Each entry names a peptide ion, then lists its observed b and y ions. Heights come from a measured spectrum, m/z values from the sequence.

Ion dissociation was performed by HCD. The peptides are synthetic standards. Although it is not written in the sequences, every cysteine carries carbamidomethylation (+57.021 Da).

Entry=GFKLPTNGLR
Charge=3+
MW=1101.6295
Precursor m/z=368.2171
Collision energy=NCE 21
m/z	Intensity	Annotation
459.267	999	y4
449.777	809	y8 2+
345.224	619	y3
657.368	509	y6
446.276	470	b4
329.188	220	y6 2+
205.097	150	b2
560.315	150	y5
272.168	100	b5 2+
543.329	100	b5
175.119	90	y1
288.203	70	y2
333.192	70	b3
385.730	70	y7 2+
644.377	70	b6
770.452	70	y7
322.692	60	b6 2+
230.137	40	y4 2+
523.311	40	y9 2+
//

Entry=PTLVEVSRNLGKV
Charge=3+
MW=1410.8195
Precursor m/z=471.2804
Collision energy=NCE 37
m/z	Intensity	Annotation
1001.574	999	y9
199.108	809	b2
872.531	549	y8
773.463	519	y7
1100.642	500	y10
501.291	310	y9 2+
312.192	270	b3
246.181	260	y2
118.086	250	y1
550.825	200	y10 2+
303.203	150	y3
411.260	120	b4
498.777	100	b9 2+
607.367	70	y11 2+
657.891	70	y12 2+
436.769	60	y8 2+
540.303	60	b5
387.235	50	y7 2+
441.756	50	b8 2+
686.431	50	y6
639.371	40	b6
996.547	40	b9
530.330	30	y5
416.287	20	y4
882.504	20	b8
1166.653	20	b11
//

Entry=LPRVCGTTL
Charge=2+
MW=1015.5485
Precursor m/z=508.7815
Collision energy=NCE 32
m/z	Intensity	Annotation
784.413	999	b7
233.150	919	y2
132.102	659	y1
885.461	619	b8
903.472	569	y8
683.366	549	b6
626.344	270	b5
367.245	150	b3
806.419	130	y7
392.710	120	b7 2+
466.314	100	b4
443.234	70	b8 2+
313.676	60	b5 2+
342.187	30	b6 2+
452.239	30	y8 2+
211.144	20	b2
//

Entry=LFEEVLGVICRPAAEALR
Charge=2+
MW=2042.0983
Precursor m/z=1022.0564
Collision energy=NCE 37
m/z	Intensity	Annotation
175.119	999	y1
261.160	529	b2
727.410	509	y7
519.245	430	b4
359.240	380	y3
390.202	280	b3
827.459	220	y15 2+
762.938	170	y14 2+
618.313	150	b5
788.419	130	b7
965.514	100	y17 2+
656.861	90	y12 2+
1316.703	90	b11
559.320	80	y5
713.403	80	y13 2+
1156.625	80	y10
1868.994	70	b17
522.274	60	y9 2+
628.351	60	y11 2+
1312.715	60	y12
1684.873	60	b15
//

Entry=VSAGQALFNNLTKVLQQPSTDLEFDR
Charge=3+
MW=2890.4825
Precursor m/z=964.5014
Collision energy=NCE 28
m/z	Intensity	Annotation
1079.500	999	y9
679.341	200	y5
1133.079	190	y19 2+
1207.559	180	y10
540.254	170	y9 2+
1189.621	170	y20 2+
1335.618	170	y11
175.119	160	y1
1225.140	150	y21 2+
1448.702	140	y12
514.262	130	b6
443.225	110	b5
1059.545	110	y18 2+
437.214	100	y3
627.346	90	b7
982.448	80	y8
187.108	70	b2
1216.632	70	b12
566.257	60	y4
672.867	60	b13 2+
794.368	60	y6
895.416	60	y7
1317.680	60	y23 2+
722.401	50	b14 2+
838.436	50	y14 2+
888.960	50	y15 2+
1002.500	50	b10
1547.770	50	y13
315.166	40	b4
774.414	40	b8
1115.584	40	b11
1443.795	40	b14
1556.880	40	b15
290.146	30	y2
778.943	30	b15 2+
842.973	30	b16 2+
907.002	30	b17 2+
1344.727	30	b13
1353.198	30	y24 2+
945.502	20	y16 2+
1289.169	20	y22 2+
1776.913	20	y15
258.145	10	b3
668.312	10	y11 2+
888.457	10	b9
1675.865	10	y14
1684.938	10	b16
//

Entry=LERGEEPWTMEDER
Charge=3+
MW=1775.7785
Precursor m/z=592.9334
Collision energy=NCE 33
m/z	Intensity	Annotation
780.319	999	y6
714.342	949	b6
304.162	819	y2
679.272	709	y5
548.231	470	y4
406.201	300	b7 2+
585.299	240	b5
811.394	210	b7
175.119	170	y1
419.188	170	y3
997.474	160	b8
966.399	150	y7
499.241	90	b8 2+
549.764	90	b9 2+
532.229	60	y8 2+
340.139	50	y5 2+
357.674	50	b6 2+
399.235	50	b3
243.134	40	b2
1098.521	40	b9
1063.451	30	y8
293.153	20	b5 2+
390.663	20	y6 2+
832.354	20	y13 2+
456.257	10	b4
737.319	10	b12 2+
//

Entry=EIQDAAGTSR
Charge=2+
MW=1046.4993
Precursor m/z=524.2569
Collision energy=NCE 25
m/z	Intensity	Annotation
420.220	999	y4
491.257	999	y5
677.321	989	y7
805.380	769	y8
403.194	609	y8 2+
562.294	430	y6
243.134	240	b2
262.151	130	y2
363.199	110	y3
371.193	100	b3
459.736	80	y9 2+
557.257	70	b5
486.219	50	b4
628.294	50	b6
175.119	30	y1
//

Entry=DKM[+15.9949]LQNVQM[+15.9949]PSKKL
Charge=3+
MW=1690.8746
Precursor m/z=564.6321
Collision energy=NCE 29
m/z	Intensity	Annotation
572.377	999	y5
724.884	372	y12 2+
719.412	353	y6
746.350	353	b6
244.129	294	b2
423.213	255	b7 2+
373.679	235	b6 2+
651.366	235	y11 2+
847.471	235	y7
260.197	215	y2
487.242	196	b8 2+
530.795	196	y9 2+
560.760	196	b9 2+
845.419	196	b7
286.692	176	y5 2+
632.307	176	b5
424.239	157	y7 2+
504.249	157	b4
594.824	157	y10 2+
132.102	137	y1
473.773	137	y8 2+
780.897	118	b13 2+
360.210	98	y6 2+
391.165	78	b3
316.657	59	b5 2+
388.292	59	y3
475.324	59	y4
973.477	59	b8
1060.582	39	y9
946.539	20	y8
1120.513	20	b9
//